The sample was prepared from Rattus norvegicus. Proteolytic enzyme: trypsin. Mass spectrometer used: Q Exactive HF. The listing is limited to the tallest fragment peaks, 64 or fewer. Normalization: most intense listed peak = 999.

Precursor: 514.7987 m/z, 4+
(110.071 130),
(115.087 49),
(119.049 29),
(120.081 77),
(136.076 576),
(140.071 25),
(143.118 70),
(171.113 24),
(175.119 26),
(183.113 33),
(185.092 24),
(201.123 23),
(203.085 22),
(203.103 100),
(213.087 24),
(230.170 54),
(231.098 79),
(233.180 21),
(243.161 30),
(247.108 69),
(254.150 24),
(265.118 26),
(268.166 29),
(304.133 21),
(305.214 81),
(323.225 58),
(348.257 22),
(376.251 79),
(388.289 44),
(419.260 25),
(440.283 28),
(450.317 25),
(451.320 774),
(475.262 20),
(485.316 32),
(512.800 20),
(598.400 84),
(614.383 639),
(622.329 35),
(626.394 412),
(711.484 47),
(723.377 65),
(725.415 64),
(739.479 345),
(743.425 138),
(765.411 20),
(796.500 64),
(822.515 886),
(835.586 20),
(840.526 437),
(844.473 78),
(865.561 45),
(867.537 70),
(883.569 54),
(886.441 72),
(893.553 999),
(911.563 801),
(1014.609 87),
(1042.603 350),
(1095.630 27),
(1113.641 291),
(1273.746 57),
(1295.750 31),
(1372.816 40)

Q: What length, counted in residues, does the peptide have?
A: Its length is 13 residues.

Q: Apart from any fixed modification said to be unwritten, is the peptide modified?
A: Yes, the following: a TMTpro tag on the N-terminus and a TMTpro tag on K13.

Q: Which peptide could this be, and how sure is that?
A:
- [TMTpro]-AHILTAMAVTEYK[TMTpro]: 0.99

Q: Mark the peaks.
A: 110.07 = immonium H, 136.08 = immonium Y, 143.12 = int AV-28, 171.11 = int AV, 183.11 = int VT-18, 201.12 = int VT, 203.09 = int AM, 203.10 = int TE-28, 213.09 = int TE-18, 231.10 = int TE, 304.13 = int TAM, 305.21 = tag ion, 348.26 = a1, 376.25 = b1, 451.32 = y1, 485.32 = a2, 512.80 = b7-18^2+, 598.40 = a3, 614.38 = y2, 626.39 = b3, 711.48 = a4, 725.42 = y3-18, 739.48 = b4, 743.43 = y3, 822.52 = b5-18, 840.53 = b5, 844.47 = y4, 883.57 = a6, 893.55 = b6-18, 911.56 = b6, 1014.61 = a7, 1042.60 = b7, 1095.63 = b8-18, 1113.64 = b8, 1295.75 = b10-18